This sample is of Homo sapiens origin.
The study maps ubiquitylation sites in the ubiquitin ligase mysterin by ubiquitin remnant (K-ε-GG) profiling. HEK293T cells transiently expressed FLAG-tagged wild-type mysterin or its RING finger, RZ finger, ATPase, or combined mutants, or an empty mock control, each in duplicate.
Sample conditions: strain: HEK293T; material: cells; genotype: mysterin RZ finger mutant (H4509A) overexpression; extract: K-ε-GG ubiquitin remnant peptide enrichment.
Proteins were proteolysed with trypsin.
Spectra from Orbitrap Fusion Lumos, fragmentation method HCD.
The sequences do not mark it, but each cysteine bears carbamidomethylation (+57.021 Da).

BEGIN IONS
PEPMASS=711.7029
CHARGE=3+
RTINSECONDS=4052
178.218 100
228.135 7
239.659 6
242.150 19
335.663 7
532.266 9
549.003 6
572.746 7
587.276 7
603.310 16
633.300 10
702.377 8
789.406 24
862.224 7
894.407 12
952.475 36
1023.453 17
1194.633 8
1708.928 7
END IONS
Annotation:
ion	m/z
y4+	532.266
y5+ +A	603.310
y6+ +V	702.377
y7+ +S	789.406
y8+ +Y	952.475
y9+ +K(+114.04)	1194.633
b2+ +LQ	242.150
Ranked matches:
#1 LQNIIDNQK(+114.04)YSVADIER	0.90
Elemental formula: C91H149N27O32
Calculated monoisotopic mass: 2132.0862 Da
Bonds covered: 7 of 16
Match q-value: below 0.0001
Order taken from the database: L1-Q2, N3-Q8, D14-R17